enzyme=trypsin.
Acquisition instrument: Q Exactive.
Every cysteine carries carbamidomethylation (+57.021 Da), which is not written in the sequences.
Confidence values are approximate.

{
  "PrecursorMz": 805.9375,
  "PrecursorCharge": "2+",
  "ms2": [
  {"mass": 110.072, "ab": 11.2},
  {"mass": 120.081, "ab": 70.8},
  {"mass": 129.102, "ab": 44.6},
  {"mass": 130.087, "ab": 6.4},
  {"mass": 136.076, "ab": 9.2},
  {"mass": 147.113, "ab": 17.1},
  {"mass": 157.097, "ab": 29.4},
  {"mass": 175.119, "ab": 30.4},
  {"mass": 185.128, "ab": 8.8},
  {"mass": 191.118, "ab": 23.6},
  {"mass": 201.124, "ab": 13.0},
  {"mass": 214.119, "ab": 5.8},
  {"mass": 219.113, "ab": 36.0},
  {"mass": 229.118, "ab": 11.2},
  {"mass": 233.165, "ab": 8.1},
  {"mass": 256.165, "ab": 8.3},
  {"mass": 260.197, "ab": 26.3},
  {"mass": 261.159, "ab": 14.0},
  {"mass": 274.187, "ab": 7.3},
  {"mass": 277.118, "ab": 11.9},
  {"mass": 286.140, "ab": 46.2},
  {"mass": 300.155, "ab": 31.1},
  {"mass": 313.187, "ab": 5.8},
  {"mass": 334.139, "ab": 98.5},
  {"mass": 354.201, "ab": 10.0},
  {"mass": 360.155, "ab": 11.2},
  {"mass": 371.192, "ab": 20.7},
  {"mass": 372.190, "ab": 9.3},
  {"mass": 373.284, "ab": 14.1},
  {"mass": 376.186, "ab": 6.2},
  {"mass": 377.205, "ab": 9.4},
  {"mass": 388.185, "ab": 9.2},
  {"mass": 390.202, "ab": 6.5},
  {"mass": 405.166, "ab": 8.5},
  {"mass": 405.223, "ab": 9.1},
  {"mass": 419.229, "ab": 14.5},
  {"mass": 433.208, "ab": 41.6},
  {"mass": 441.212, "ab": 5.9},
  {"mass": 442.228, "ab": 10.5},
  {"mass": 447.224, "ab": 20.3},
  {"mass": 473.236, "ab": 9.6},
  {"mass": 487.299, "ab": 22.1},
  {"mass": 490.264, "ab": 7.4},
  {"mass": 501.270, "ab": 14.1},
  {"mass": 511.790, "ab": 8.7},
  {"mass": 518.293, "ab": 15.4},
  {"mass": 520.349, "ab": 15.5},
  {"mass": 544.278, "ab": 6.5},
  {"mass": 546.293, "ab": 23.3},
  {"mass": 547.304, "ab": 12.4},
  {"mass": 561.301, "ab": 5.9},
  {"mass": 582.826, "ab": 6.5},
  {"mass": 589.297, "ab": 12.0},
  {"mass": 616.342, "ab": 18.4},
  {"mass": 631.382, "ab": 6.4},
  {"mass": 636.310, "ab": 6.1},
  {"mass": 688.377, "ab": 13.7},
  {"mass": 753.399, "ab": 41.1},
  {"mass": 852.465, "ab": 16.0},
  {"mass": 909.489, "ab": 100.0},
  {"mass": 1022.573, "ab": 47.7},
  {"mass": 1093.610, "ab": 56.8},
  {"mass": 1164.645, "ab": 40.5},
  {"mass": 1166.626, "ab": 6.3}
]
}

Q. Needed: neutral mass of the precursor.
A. Subtract 1.00728 from the m/z and multiply the result by 2: 1609.860 Da.

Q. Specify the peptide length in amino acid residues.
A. 15 residues long.

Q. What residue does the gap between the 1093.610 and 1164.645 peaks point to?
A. The step is 71.035; alanine (A) has residue mass 71.037 and matches it.

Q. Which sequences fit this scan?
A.
1) FADLAALGVHENVVR (high)

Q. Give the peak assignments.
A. 110.072 imm(H), 120.081 imm(F), 129.102 internal GV-28, 157.097 internal GV, 175.119 y1, 185.128 internal LA, 191.118 a2, 201.124 internal DL-28, 214.119 internal NV, 219.113 b2, 229.118 internal DL, 256.165 internal LAA, 274.187 y2, 300.155 internal ADL, 313.187 internal NVV, 334.139 b3, 371.192 internal ADLA, 419.229 a4, 442.228 internal ENVV, 447.224 b4, 487.299 y4, 511.790 y9(2+), 547.304 y10(2+), 561.301 a6, 582.826 y11(2+), 589.297 b6, 616.342 y5, 688.377 y13-17(2+), 753.399 y6, 852.465 y7, 909.489 y8, 1022.573 y9, 1093.610 y10, 1164.645 y11